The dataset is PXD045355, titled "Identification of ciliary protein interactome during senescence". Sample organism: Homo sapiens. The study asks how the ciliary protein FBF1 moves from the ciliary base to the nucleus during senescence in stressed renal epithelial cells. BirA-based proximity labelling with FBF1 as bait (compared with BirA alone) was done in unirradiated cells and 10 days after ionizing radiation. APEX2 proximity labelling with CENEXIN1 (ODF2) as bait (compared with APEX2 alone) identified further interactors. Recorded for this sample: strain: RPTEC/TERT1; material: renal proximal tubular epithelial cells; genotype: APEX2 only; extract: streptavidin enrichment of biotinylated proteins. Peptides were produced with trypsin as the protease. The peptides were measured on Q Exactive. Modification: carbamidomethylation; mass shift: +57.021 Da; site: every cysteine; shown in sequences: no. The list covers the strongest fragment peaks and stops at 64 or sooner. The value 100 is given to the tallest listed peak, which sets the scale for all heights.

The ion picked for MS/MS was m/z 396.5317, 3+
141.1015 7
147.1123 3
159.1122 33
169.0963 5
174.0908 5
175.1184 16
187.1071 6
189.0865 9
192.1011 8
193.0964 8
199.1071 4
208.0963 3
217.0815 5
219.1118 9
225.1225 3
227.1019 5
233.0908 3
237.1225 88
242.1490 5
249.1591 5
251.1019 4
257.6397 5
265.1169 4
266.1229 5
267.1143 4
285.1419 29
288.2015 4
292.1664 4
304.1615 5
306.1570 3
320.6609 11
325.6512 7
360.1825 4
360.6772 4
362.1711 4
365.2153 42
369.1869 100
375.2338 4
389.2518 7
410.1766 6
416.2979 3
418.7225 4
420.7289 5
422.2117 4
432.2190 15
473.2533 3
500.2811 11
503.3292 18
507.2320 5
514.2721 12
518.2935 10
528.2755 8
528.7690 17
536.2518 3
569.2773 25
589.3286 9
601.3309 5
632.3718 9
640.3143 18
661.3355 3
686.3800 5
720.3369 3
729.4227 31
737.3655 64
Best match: TYSVPAHQER (confidence 0.99)
Mods: none
Formula: C51H78N16O17
Calculated monoisotopic mass: 1186.5731 Da
Backbone bonds with an ion: 8 of 9
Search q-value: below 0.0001
Source protein: Holocytochrome c-type synthase (HCCS, P53701)
Position in protein: 50-59
Organism: Homo sapiens
Fragment assignments:
141.1015 → int PA-CO
159.1122 → int SV-CO
169.0963 → int PA
175.1184 → y1
187.1071 → int SV
233.0908 → int YS-H2O
237.1225 → a2
251.1019 → int YS
265.1169 → b2
266.1229 → int HQ
285.1419 → y4^2+
304.1615 → y2
306.1570 → int PAH
320.6609 → y5^2+
360.1825 → y6-H2O^2+
360.6772 → y6-NH3^2+
369.1869 → y6^2+
418.7225 → y7^2+
432.2190 → y3
507.2320 → b9^2+
569.2773 → y4
640.3143 → y5
720.3369 → y6-NH3
737.3655 → y6
Likely interfering peptide: LQSEPESIRK (3+), giving y1 147.1123, b2 242.1490, y3 416.2979, y4 503.3292, y5 632.3718, y6 729.4227